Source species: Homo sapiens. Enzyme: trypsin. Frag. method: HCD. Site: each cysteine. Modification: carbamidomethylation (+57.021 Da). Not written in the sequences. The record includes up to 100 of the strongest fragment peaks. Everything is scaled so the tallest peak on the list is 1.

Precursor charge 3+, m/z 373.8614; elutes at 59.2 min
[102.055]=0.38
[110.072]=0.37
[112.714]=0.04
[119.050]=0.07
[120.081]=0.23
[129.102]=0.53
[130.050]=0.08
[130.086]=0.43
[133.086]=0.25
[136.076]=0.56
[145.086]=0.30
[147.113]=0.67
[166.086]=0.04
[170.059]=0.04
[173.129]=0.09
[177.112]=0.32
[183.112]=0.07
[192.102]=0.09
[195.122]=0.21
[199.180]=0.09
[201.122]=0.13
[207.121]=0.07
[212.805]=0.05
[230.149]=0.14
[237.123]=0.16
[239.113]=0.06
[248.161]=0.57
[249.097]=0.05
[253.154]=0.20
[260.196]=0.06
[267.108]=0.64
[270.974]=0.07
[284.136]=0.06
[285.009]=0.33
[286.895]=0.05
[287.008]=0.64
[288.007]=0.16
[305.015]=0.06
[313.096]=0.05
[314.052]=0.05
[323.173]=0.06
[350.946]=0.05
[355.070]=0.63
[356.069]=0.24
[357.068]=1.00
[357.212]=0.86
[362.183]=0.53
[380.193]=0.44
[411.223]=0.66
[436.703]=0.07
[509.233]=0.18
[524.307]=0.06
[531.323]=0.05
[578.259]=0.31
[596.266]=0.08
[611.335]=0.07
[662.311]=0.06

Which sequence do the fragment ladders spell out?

Neutral precursor mass: 1118.562 Da, from m/z 373.8614 at charge 3+.

The y series goes from the C-terminus, and its starting value is water plus a proton (19.018):
y1 147.113: +128.095 = K
y2 248.161: +101.048 = T
y3 411.223: +163.062 = Y
y4 524.307: +113.084 = L/I
y5 611.335: +87.028 = S
The last y ion falls 508.23 short of MH+, which corresponds to a stretch that the mass alone does not identify

The b series goes from the N-terminus, and its starting value is a proton (1.007):
b2 267.108: +266.101 = maybe E + H; order not shown
b3 380.193: +113.085 = L/I
b4 509.233: +129.040 = E
b5 596.266: +87.033 = S

What the steps support is [266.101 Da]LESLYTK; they leave the rest open. I and L are not distinguished.

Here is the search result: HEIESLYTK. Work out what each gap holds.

The gap of 266.101 is HE, calculated 266.102.
The peptide's calculated mass is 1118.561 Da.

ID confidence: 99%
Peaks accounted for: 147.113: y1, 411.223: y3, 267.108: b2, 248.161: y2, 136.076: immonium Y, 129.102: y1-H2O, 362.183: b3-H2O, 380.193: b3, 130.086: y1-NH3, 102.055: immonium E, 110.072: immonium H, 578.259: b5-H2O, 509.233: b4, 230.149: y2-H2O, 201.122: int SL, 173.129: int SL-CO, 596.266: b5, 183.112: int SL-H2O, 611.335: y5, 524.307: y4, 239.113: a2, 249.097: b2-H2O